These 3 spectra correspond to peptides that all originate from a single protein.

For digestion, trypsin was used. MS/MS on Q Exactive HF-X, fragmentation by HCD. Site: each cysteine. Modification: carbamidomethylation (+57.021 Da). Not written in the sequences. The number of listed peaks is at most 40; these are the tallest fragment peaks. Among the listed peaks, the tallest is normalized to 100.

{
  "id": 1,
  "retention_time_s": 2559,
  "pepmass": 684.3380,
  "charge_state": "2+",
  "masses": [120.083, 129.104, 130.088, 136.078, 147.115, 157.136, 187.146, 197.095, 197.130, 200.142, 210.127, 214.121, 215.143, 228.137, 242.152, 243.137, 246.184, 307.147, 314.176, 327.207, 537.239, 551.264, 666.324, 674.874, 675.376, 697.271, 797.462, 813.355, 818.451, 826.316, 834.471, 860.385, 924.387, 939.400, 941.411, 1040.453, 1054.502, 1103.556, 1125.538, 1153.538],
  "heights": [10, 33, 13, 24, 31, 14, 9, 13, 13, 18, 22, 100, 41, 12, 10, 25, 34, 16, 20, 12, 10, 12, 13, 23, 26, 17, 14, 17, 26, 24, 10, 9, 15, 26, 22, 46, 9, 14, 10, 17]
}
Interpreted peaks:
mz,ion
147.12,y(1) +K
666.32,y(5)
813.36,y(6) +M[+15.9949]
941.41,y(7) +Q
1054.50,y(8) +I
1125.54,y(9) +A
243.14,b(2) +EL
314.18,b(3) +A
129.10,y(1)-H2O
130.09,y(1)-NH3
924.39,y(7)-NH3
215.14,a(2)
120.08,imm(F)
Hits:
1) ELAIQM[+15.9949]QDFEK (0.95)
Another precursor seems to contribute: VNITLECTECK (2+, m/z 683.83): b(2) 214.12, y(2) 307.15, b(3) 327.21, y(4) 537.24, y(5) 697.27, y(6) 826.32, y(7) 939.40, y(8) 1040.45, y(9) 1153.54

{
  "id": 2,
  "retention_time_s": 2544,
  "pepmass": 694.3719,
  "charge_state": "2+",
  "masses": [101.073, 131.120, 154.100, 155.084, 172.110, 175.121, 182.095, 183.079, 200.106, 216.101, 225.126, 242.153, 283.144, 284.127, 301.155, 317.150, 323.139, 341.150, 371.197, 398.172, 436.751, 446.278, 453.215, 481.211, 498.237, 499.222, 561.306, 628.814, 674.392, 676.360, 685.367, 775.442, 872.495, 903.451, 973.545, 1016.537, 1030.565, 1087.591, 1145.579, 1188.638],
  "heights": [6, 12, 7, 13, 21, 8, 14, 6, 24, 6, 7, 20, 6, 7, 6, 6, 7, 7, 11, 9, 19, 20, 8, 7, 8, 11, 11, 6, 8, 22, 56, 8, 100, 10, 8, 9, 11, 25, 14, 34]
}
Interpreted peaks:
mz,ion
175.12,y(1) +R
446.28,y(4) +SLA
561.31,y(5) +D
674.39,y(6) +L
775.44,y(7) +T
872.50,y(8) +P
436.75,y(8)²⁺
973.55,y(9) +T
1030.57,y(10) +G
1087.59,y(11) +G
1188.64,y(12) +T
200.11,b(2) +QA
301.16,b(3) +T
182.10,b(2)-H2O
183.08,b(2)-NH3
283.14,b(3)-H2O
284.13,b(3)-NH3
341.15,b(4)-NH3
398.17,b(5)-NH3
498.24,b(6)-H2O
499.22,b(6)-NH3
101.07,a(1)
172.11,a(2)
685.37,prec-H2O²⁺
216.10,int(TGG)
317.15,int(TGGT)
Hits:
1) QATGGTPTLDSLAR (0.99)

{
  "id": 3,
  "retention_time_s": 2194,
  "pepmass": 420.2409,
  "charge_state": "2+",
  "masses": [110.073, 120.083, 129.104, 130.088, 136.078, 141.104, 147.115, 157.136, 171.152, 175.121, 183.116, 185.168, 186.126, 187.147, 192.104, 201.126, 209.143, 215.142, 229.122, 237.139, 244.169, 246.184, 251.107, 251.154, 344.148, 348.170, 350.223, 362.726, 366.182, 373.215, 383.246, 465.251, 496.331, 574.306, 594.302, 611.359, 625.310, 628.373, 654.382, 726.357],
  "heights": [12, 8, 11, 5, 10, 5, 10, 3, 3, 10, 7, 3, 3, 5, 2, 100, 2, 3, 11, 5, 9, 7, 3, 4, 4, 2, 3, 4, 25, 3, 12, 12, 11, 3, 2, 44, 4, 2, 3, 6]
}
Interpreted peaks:
mz,ion
147.12,y(1) +K
246.18,y(2) +V
383.25,y(3) +H
496.33,y(4) +I
611.36,y(5) +D
362.73,y(6)²⁺ +L
229.12,b(2) +DL
344.15,b(3) +D
594.30,b(5) +IH
129.10,y(1)-H2O
130.09,y(1)-NH3
201.13,a(2)
209.14,int(HV-CO)
237.14,int(HV)
251.15,int(IH)
350.22,int(IHV)
366.18,int(DIH)
465.25,int(DIHV)
110.07,imm(H)
Hits:
1) DLDIHVK (0.99)

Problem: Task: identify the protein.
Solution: ATP-dependent Clp protease ATP-binding subunit (RAK27_12115, A0AAW9JXQ5, Carnobacterium maltaromaticum).

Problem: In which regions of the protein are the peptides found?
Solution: QATGGTPTLDSLAR (165-178), ELAIQMQDFEK (438-448), DLDIHVK (746-752).

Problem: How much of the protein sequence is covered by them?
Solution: 4% coverage, from 32 of 830 residues.